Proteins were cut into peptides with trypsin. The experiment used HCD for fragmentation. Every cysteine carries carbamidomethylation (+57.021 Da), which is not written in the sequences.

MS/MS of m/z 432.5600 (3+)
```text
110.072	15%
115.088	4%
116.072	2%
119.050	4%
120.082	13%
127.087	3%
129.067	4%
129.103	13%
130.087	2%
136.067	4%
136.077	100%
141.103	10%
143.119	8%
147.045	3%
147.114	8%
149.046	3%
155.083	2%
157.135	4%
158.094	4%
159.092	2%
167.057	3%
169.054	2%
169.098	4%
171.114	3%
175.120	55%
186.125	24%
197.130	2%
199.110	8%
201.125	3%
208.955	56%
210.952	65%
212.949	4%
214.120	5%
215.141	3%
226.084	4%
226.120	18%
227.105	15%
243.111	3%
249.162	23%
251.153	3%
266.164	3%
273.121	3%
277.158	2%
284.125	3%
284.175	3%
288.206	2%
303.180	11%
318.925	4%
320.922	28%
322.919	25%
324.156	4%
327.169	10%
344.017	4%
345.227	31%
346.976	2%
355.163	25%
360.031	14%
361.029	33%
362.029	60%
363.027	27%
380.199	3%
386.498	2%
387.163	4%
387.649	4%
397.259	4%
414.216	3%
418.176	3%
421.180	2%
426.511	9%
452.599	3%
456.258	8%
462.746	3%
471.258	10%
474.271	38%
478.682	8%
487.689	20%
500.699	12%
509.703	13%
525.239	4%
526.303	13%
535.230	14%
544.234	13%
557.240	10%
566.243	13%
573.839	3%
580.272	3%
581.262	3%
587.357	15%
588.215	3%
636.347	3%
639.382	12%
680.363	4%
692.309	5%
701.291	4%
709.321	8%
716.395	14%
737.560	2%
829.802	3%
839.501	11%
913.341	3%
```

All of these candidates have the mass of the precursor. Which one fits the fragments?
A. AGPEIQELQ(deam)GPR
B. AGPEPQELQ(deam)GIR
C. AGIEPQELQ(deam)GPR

B. Count the b and y ions that match: 5 for A, 12 for B and 2 for C.

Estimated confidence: 99%
Fragment matches: 129.067 is b_2, 158.094 is y_1-NH3, 175.120 is y_1, 226.120 is b_3, 284.125 is GPE internal, 288.206 is y_2, 324.156 is PEP internal, 327.169 is a_4, 345.227 is y_3, 355.163 is b_4, 414.216 is y_7-NH3^2, 456.258 is y_4-H2O, 462.746 is y_8-NH3^2, 471.258 is y_8^2, 474.271 is y_4, 580.272 is b_6, 581.262 is PEPQE internal, 587.357 is y_5, 709.321 is b_7, 716.395 is y_6